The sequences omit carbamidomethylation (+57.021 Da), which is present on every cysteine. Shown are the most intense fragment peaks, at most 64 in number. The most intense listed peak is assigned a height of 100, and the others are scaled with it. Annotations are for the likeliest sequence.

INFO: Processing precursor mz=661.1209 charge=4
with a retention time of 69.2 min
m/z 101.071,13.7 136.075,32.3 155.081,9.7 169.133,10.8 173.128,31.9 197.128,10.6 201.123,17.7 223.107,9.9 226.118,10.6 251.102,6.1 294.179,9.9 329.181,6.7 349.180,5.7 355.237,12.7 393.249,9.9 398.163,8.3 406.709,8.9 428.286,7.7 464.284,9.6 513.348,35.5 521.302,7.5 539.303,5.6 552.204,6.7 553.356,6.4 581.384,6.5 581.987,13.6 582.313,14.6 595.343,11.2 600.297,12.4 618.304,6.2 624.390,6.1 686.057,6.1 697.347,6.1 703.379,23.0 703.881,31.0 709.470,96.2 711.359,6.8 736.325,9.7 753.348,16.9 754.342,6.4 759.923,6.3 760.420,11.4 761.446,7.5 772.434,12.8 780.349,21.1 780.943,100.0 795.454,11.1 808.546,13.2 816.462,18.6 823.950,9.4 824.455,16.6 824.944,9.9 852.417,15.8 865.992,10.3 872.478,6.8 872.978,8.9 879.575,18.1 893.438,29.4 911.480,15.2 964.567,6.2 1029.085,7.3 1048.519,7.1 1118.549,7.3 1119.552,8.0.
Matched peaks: Imm-Q = 101.07; int. PG = 155.08; int. PV-CO = 169.13; a2 = 173.13; int. PV = 197.13; b2 = 201.12; int. APG = 226.12; int. PPV = 294.18; b3 = 329.18; y6++ = 355.24; int. PPVV = 393.25; int. PGNE = 398.16; int. PPVVA = 464.28; y4 = 513.35; b6-H2O = 600.30; b6 = 618.30; b7-H2O = 697.35; y6 = 709.47; y15-NH3++ = 772.43; y15++ = 780.94; y16++ = 816.46; y17++ = 865.99; y8 = 879.58; b9 = 911.48
Possible peptides:
1. SLQTTSPPVVAPGNENGLAVPVPLRK: 90%
Modifications: none
Chemical formula: C117H197N33O36
Calculated mass: 2640.4599 Da
Precursor error: -2.0 ppm
Taxon: Homo sapiens
Observed mass: 2640.454 Da
Stretches of unproven order: S1-L2, T4-S6, P7-V9, P12-L18, A19-V20, P21-V22, P23-K26

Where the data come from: Organism of origin: Homo sapiens. Sample conditions: extract: whole proteome; method: triplex SILAC (light/medium/heavy), basic reversed-phase fractionation, Q Exactive; silac mix: light lenalidomide 1 uM, medium lenalidomide 10 uM, heavy DMSO; fraction: 14. The enzyme used for digestion was trypsin. Fragmentation = HCD.